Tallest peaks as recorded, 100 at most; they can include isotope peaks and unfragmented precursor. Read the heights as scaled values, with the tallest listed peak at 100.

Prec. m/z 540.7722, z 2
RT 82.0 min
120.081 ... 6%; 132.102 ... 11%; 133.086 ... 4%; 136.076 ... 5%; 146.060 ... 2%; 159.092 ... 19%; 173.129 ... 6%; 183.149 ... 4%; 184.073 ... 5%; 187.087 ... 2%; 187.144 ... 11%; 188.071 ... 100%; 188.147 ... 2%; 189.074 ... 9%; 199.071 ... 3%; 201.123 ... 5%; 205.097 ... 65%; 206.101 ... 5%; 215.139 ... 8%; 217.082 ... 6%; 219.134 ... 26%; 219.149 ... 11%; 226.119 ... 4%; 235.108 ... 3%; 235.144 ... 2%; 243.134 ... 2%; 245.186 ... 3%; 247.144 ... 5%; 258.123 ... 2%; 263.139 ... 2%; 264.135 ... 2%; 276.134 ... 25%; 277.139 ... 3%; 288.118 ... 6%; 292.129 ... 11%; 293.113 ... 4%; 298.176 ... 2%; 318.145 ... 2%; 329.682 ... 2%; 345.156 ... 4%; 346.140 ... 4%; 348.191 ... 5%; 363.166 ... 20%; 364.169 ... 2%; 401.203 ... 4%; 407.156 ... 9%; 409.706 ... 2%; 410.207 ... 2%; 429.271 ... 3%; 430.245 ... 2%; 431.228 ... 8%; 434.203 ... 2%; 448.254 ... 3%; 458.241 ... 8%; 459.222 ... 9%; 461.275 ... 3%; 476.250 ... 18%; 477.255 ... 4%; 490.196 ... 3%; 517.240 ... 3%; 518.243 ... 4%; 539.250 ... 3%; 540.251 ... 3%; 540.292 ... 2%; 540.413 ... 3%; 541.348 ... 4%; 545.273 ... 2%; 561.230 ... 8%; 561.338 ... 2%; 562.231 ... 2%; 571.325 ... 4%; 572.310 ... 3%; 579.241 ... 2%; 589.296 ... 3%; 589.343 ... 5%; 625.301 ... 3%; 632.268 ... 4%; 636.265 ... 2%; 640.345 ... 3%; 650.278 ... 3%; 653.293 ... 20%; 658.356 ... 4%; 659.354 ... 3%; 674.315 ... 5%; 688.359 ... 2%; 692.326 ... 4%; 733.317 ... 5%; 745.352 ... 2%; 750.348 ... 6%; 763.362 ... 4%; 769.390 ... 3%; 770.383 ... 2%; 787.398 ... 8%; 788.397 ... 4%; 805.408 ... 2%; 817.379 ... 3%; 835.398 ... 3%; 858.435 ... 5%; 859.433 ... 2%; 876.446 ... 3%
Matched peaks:
  205.097 y1 +W
  276.134 y2 +A
  292.129 b2 +QY
  363.166 b3 +A
  476.250 b4 +I
  805.408 b7 +ISE
  876.446 b8 +A
  187.087 y1-H2O
  258.123 y2-H2O
  345.156 b3-H2O
  346.140 b3-NH3
  458.241 b4-H2O
  459.222 b4-NH3
  571.325 b5-H2O
  572.310 b5-NH3
  658.356 b6-H2O
  787.398 b7-H2O
  858.435 b8-H2O
  264.135 a2
  448.254 a4
  288.118 int. SEA
  348.191 int. YAI
  401.203 int. ISEA
  461.275 int. YAII
  136.076 Imm-Y
  159.092 Imm-W
  206.101 y1+i
  277.139 y2+i
  364.169 b3+i
  477.255 b4+i
  659.354 b6-H2O+i
  788.397 b7-H2O+i
  859.433 b8-H2O+i
Proposed sequence: QYAIISEAW [very high]
Mods: none
Chemical formula: C51H73N11O15
Precursor error: +1.0 ppm
Matched intensity: 40%
Cleavages seen: 5 of 8
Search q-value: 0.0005
Protein match: Lambda-crystallin homolog (CRYL1, Q9Y2S2)
Position in protein: 199-207

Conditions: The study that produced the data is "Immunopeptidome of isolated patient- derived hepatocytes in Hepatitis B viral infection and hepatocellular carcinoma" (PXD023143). Biological source: Homo sapiens. Sample conditions: extract: HLA-I bound peptides (immunoprecipitation). The samples were not digested with a protease. How were the spectra acquired? On Orbitrap Fusion Lumos, using HCD.